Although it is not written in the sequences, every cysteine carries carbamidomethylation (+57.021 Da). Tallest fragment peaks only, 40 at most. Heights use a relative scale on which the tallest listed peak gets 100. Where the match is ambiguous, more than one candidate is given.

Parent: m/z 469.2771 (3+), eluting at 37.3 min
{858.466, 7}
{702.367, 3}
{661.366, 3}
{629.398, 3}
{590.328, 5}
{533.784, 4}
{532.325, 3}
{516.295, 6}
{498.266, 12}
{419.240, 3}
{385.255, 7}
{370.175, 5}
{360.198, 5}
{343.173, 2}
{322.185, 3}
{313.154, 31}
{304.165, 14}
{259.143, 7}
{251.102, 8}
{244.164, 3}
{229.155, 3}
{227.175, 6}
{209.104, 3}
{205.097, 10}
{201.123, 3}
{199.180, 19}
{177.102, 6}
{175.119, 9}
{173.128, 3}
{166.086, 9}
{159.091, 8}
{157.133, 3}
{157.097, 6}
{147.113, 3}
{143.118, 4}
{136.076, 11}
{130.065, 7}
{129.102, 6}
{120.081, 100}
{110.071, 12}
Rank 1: LILAHNDIEVLR, very strong
Modified residues: none | Theoretical neutral mass: 1404.8089 Da | Error: +0.4 ppm | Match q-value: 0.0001 | Precursor neutral mass: 1404.809 Da | Residues whose order the peaks leave open: N6-D7, I8-L11
Fragment assignments: 199.180 a2; 498.266 y8^2; 110.071 Imm-H; 175.119 y1; 858.466 y7; 227.175 b2; 590.328 y10^2; 533.784 y9^2; 322.185 int(LAH); 629.398 y5

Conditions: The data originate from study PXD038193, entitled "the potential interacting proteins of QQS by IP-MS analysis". The origin of the sample is Arabidopsis thaliana. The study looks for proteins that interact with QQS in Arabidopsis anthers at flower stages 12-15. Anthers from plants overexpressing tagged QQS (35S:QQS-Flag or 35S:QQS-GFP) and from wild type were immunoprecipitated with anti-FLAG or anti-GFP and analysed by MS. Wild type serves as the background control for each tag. Conditions of this sample: material: anthers; time: flower stage 12-15; genotype: QQS overexpression (35S:QQS-Flag); extract: anti-FLAG immunoprecipitation. Digestion of the proteins employed trypsin. Spectra were acquired by HCD fragmentation; the instrument was LTQ.